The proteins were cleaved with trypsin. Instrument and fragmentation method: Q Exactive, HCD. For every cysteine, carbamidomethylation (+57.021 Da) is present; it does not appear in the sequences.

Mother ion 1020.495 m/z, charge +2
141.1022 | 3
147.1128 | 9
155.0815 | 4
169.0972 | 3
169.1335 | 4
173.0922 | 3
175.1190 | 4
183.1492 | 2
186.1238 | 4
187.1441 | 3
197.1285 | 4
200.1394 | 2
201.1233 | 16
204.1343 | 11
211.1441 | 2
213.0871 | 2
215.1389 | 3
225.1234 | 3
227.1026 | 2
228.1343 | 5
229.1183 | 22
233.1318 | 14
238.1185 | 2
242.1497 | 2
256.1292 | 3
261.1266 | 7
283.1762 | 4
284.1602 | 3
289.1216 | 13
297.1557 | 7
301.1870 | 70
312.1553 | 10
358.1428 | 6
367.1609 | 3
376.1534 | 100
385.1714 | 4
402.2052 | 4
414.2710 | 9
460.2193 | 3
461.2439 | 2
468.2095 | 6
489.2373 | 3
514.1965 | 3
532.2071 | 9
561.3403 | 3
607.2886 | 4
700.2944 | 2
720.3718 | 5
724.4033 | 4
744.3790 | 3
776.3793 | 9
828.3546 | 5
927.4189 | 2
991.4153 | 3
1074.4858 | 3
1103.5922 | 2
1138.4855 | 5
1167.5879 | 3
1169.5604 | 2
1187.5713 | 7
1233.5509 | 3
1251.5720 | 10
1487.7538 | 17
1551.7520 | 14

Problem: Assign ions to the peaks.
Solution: 147.1128 (y1 +K), 204.1343 (y2 +G), 301.1870 (y3 +P), 414.2710 (y4 +L), 561.3403 (y5 +F), 724.4033 (y6 +Y), 1167.5879 (y10), 1551.7520 (y14), 776.3793 (y14++), 229.1183 (b2 +DI), 376.1534 (b3 +M[Oxidation]), 489.2373 (b4 +I), 186.1238 (y2-H2O), 283.1762 (y3-H2O), 284.1602 (y3-NH3), 1103.5922 (y10-CH4SO), 1487.7538 (y14-CH4SO), 744.3790 (y14-CH4SO++), 312.1553 (b3-CH4SO), 358.1428 (b3-H2O), 201.1233 (a2), 461.2439 (a4), 141.1022 (internal PA-CO), 155.0815 (internal PG), 169.0972 (internal PA), 183.1492 (internal IP-CO), 211.1441 (internal IP), 233.1318 (internal IM[Oxidation]-CO), 238.1185 (internal PGT-H2O), 256.1292 (internal PGT), 261.1266 (internal IM[Oxidation]), 297.1557 (internal PAQ), 385.1714 (internal PGTE), 460.2193 (internal PAQY), 532.2071 (internal PGTEM[Oxidation]), 607.2886 (internal PAQYF), 720.3718 (internal PAQYFL)

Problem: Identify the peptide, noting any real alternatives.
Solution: DIM[Oxidation]IPGTEM[Oxidation]PAQYFLPGK, probability 0.99

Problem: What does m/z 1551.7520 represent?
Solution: The peak at m/z 1551.7520 is y14: the last 14 residues (PGTEMPAQYFLPGK), charge 1+.

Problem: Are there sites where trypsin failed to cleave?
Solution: Count: 0.

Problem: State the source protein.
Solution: DNA-directed RNA polymerase subunit beta' (rpoC, B6ENR2), residues 1087 to 1104.